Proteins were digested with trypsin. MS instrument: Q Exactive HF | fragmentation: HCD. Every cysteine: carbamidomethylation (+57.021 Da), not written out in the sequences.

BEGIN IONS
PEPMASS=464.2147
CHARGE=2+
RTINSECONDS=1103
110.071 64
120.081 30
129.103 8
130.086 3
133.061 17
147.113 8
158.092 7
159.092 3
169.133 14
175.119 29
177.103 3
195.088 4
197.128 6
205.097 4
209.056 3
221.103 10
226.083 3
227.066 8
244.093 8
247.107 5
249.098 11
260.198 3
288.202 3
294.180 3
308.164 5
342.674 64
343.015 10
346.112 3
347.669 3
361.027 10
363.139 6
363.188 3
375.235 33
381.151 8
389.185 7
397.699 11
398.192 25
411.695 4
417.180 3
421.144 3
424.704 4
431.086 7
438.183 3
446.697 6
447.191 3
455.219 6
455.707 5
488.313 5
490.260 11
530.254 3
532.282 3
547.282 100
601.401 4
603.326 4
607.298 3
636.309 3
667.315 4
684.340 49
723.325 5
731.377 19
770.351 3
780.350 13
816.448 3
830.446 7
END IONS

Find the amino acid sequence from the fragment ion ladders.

Charge 2+ and m/z 464.2147 put the neutral mass of the precursor at 926.415 Da.

y series, read from the C-terminus, starting from water plus a proton (19.018):
y1 175.119: +156.101 = R
y2 288.202: +113.083 = L/I
y3 375.235: +87.033 = S
y4 490.260: +115.025 = D
y5 547.282: +57.022 = G
y6 684.340: +137.058 = H
End of the y ladder to MH+: 243.08 = perhaps D + Q, or E + N, or G + W (order unknown)

Starting from a proton (1.007), the b series reads from the N-terminus:
b2 244.093: +243.086 = perhaps D + Q, or E + N, or G + W (order unknown)
b3 381.151: +137.058 = H

What the steps support is (243.086 Da)HGDSLR; they leave the rest open. L is written for L/I.

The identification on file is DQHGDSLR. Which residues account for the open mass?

Gap 243.086 -> DQ (243.086)
The peptide's calculated mass is 926.421 Da.

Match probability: 0.99
Peak annotations: 110.071 is imm H, 158.092 is y1-17, 175.119 is y1, 195.088 is int(HG), 226.083 is b2-18, 227.066 is b2-17, 244.093 is b2, 288.202 is y2, 342.674 is y6^2, 363.139 is b3-18, 375.235 is y3, 381.151 is b3, 397.699 is y7-18^2, 398.192 is y7-17^2, 421.144 is b4-17, 455.707 is p-17^2, 490.260 is y4, 530.254 is y5-17, 547.282 is y5, 667.315 is y6-17, 684.340 is y6